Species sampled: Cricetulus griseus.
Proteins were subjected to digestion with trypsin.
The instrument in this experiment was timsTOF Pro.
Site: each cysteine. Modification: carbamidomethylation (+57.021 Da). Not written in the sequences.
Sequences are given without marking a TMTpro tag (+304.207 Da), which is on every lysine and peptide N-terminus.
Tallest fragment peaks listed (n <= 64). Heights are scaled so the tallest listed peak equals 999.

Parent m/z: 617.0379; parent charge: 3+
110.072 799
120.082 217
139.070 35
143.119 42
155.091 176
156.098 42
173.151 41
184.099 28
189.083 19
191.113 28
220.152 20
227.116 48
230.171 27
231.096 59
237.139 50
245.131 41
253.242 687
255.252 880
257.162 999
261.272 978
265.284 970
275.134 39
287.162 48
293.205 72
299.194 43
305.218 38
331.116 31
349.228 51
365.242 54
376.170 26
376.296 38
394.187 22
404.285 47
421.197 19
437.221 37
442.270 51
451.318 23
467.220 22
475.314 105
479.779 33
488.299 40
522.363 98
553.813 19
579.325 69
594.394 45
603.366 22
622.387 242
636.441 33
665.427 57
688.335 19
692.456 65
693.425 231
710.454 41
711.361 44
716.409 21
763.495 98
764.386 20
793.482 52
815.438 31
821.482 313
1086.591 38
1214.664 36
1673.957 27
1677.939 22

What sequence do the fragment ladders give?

The precursor appears at m/z 617.0379 with charge 3+; its neutral mass is 1848.092 Da.

Series: y; read from: C-terminus; start: water plus a proton (19.018):
y1 451.318: +432.300 = K(+304.21)
y2 522.363: +71.045 = A
y4 692.456: +170.093 = a gap that may be A + V, or G + L/I (this step gives no order)
y5 763.495: +71.039 = A
From: last y ion; to: whole peptide (MH+); difference: 1085.60 = an unread stretch

b-ion series, N-terminus onward, starting at 1.007 (a proton):
b1 404.285: +403.278 = V with the terminal +304.21
b2 475.314: +71.029 = A
b3 622.387: +147.073 = F
b4 693.425: +71.038 = A
b5 821.482: +128.057 = Q
b7 1086.591: +265.109 = a gap that may be H + Q (this step gives no order)
b? 1214.664: +128.073 = a gap that may be Q, or A + G (this step gives no order)
From the last b ion to the whole peptide (MH+ - H2O): 616.42 = an unread stretch

Given the precursor mass, the b ion at 1214.664 and the y ion at 692.456 break bonds that are 57.01 apart: G
Given the precursor mass, the b ion at 1214.664 and the y ion at 522.363 break bonds that are 113.08 apart: L/I

Putting the steps together: VAFAQ[265.109]AGLAK. This is not a full sequence. L stands for leucine or isoleucine, which have the same mass.

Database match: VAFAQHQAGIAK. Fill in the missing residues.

HQ accounts for the 265.109 gap (calc. 265.117).
Total: 1848.087 Da calculated, 1848.092 Da from the precursor.

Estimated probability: 0.99
Assigned peaks:
Imm-H	110.07
Imm-F	120.08
b1	404.29
y1	451.32
b2	475.31
b6^2	479.78
y2	522.36
b8^2	579.33
a3	594.39
b3	622.39
a4	665.43
y4	692.46
b4	693.43
y5	763.50
a5	793.48
b5	821.48
b7	1086.59
b9	1214.66